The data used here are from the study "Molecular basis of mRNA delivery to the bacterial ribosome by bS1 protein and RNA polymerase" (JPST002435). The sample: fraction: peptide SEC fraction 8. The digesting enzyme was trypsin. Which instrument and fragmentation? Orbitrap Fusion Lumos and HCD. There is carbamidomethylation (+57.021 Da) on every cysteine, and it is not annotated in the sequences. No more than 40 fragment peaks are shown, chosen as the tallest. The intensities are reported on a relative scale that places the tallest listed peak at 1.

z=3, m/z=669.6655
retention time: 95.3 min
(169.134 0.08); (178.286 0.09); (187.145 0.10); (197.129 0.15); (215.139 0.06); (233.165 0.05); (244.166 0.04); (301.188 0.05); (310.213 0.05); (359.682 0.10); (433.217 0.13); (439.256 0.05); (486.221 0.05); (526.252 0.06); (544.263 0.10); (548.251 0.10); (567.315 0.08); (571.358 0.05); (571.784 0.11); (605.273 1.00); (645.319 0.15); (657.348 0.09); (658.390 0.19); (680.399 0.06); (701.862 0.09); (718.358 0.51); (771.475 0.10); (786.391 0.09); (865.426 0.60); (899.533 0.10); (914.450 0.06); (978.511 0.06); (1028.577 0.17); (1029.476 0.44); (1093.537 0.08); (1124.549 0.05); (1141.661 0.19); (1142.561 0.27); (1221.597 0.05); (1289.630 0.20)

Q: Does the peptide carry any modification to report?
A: No.

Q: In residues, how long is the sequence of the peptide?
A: Residues: 19.

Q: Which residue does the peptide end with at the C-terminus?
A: Lysine [K].

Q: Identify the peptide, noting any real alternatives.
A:
1) TLDDVIEGADIFLGCSGPK: 99%

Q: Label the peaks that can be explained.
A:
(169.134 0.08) [unassigned]; (178.286 0.09) [unassigned]; (187.145 0.10) [a2+]; (197.129 0.15) [b2-H2O+]; (215.139 0.06) [b2+]; (233.165 0.05) [unassigned]; (244.166 0.04) [y2+]; (301.188 0.05) [y3+]; (310.213 0.05) [unassigned]; (359.682 0.10) [y7++]; (433.217 0.13) [y8++]; (439.256 0.05) [unassigned]; (486.221 0.05) [unassigned]; (526.252 0.06) [b5-H2O+]; (544.263 0.10) [b5+]; (548.251 0.10) [y5+]; (567.315 0.08) [unassigned]; (571.358 0.05) [unassigned]; (571.784 0.11) [unassigned]; (605.273 1.00) [y6+]; (645.319 0.15) [unassigned]; (657.348 0.09) [b6+]; (658.390 0.19) [unassigned]; (680.399 0.06) [unassigned]; (701.862 0.09) [unassigned]; (718.358 0.51) [y7+]; (771.475 0.10) [unassigned]; (786.391 0.09) [b7+]; (865.426 0.60) [y8+]; (899.533 0.10) [unassigned]; (914.450 0.06) [b9+]; (978.511 0.06) [y9+]; (1028.577 0.17) [unassigned]; (1029.476 0.44) [b10+]; (1093.537 0.08) [y10+]; (1124.549 0.05) [b11-H2O+]; (1141.661 0.19) [unassigned]; (1142.561 0.27) [b11+]; (1221.597 0.05) [y12+]; (1289.630 0.20) [b12+]